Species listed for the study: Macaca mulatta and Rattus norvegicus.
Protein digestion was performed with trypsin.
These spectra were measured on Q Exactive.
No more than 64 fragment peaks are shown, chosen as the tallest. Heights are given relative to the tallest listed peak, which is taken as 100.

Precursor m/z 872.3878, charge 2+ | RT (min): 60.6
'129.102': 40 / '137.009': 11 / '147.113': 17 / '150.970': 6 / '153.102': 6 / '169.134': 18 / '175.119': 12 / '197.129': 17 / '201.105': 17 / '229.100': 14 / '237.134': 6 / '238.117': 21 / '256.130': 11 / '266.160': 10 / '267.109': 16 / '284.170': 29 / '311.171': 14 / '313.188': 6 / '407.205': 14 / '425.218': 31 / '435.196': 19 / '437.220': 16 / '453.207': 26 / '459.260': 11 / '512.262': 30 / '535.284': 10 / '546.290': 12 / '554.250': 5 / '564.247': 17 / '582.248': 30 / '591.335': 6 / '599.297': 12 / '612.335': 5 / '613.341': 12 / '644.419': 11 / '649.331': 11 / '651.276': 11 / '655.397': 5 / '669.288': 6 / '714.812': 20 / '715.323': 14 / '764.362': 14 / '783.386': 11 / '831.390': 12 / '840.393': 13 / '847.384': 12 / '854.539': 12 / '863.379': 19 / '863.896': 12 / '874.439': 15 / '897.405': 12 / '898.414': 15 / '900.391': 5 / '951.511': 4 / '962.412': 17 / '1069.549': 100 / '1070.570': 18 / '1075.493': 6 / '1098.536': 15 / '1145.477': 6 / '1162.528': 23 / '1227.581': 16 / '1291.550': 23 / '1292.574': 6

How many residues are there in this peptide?
Peptide length = 15 residues.

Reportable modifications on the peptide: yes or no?
Yes. Modification(s): oxidation on M10.

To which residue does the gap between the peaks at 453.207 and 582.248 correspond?
Gap: 129.041 | Match: glutamate (E) | Residue mass: 129.043

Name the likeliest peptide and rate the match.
{"ESVHESIDTM[+15.9949]SPMHK": "high"}

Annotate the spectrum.
129.102 y1-H2O+; 147.113 y1+; 266.160 y2-H2O+; 284.170 y2+; 425.218 a4+; 435.196 b4-H2O+; 453.207 b4+; 512.262 y4+; 564.247 b5-H2O+; 582.248 b5+; 599.297 y5+; 651.276 b6-H2O+; 669.288 b6+; 714.812 y12++; 764.362 y13++; 783.386 y7-CH4SO+; 840.393 p-CH4SO++; 847.384 y7+; 863.379 p-H2O++; 897.405 b8+; 898.414 y8-CH4SO+; 962.412 y8+; 1075.493 y9+; 1145.477 b10+; 1162.528 y10+; 1291.550 y11+

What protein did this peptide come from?
Microtubule-associated protein (MAP2, F6Y384, Macaca mulatta), residues 600 to 614 (other genes whose proteins hold it: 1).

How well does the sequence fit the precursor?
The expected m/z is 872.3875, making the error +0.4 ppm.